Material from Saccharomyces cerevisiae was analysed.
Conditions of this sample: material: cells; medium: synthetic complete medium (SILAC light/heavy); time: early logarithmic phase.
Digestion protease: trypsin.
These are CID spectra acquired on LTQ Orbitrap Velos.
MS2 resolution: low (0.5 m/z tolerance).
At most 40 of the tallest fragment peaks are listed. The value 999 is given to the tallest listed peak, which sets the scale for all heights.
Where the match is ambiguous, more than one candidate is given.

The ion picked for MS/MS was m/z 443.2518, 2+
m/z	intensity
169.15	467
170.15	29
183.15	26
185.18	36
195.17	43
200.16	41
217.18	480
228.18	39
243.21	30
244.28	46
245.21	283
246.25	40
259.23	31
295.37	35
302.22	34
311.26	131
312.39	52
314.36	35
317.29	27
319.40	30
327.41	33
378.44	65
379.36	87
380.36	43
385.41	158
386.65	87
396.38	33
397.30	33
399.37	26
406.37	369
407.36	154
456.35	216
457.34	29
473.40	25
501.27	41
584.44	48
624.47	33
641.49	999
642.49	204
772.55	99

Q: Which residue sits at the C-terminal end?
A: It is arginine (R).

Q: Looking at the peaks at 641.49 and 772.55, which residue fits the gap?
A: With a residue mass of 131.04, methionine (M) matches the gap of 131.06.

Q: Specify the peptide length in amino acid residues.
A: Peptide length = 8 residues.

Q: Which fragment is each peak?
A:
217.18 → a2+
245.21 → b2+
302.22 → b3+
385.41 → y3+
456.35 → y4+
457.34 → y4+ isotope
501.27 → b5+
584.44 → y5+
624.47 → y6-NH3+
641.49 → y6+
642.49 → y6+ isotope
772.55 → y7+

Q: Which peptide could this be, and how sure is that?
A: IMGQAPIR, probability 99%

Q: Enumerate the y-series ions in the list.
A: y3, y4, y5, y6 and y7.

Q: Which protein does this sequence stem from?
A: Protein RCR2 (RCR2, Q03446), residues 67 to 74.

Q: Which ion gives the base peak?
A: The ion at m/z 641.49 is y6+, corresponding to the last 6 residues (GQAPIR), charge 1+.